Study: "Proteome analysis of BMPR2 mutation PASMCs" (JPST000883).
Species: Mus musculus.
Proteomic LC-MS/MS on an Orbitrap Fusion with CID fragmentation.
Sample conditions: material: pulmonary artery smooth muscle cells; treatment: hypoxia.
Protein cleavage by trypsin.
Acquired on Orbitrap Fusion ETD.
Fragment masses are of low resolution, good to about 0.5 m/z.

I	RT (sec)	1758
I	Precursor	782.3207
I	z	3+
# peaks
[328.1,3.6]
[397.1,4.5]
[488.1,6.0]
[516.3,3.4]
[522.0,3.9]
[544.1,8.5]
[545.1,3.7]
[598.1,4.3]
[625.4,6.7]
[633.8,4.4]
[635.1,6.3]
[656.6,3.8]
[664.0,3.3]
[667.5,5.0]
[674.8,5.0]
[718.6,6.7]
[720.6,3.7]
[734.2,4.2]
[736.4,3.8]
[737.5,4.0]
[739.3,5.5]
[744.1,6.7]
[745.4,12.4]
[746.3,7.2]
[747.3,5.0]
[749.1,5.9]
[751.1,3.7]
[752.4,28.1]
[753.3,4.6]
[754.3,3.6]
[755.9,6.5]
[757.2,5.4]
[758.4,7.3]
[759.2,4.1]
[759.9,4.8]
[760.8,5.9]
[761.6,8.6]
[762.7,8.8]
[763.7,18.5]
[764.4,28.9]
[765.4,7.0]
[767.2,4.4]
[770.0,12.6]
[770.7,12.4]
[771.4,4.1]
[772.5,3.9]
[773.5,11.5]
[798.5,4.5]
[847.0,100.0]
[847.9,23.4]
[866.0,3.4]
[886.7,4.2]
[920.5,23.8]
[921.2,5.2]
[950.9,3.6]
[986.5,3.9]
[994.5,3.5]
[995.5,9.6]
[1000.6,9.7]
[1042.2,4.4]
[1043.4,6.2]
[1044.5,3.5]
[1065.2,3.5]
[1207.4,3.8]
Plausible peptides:
  ESEC[Carbamidomethyl]FPC[Carbamidomethyl]SVC[Carbamidomethyl]RDDQEEVAK 99%
Molecular formula: C93H145N27O38S3; Theoretical neutral mass: 2343.9406 Da; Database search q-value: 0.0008; Source protein: Tumor necrosis factor receptor superfamily member 26 (Tnfrsf26, P83626); Residues: 76-94; Order not fixed by the main ion series: E1-E3, C7-S8, V9-D12, D13-K19
Explained peaks:
| m/z | ion |
|---|---|
| 328.1 | b3-18 |
| 488.1 | b4-18 |
| 674.8 | y11^2+ |
| 764.4 | b12^2+ |
| 798.5 | y13^2+ |
| 847.0 | y14^2+ |
| 920.5 | y15^2+ |
| 1000.6 | y16^2+ |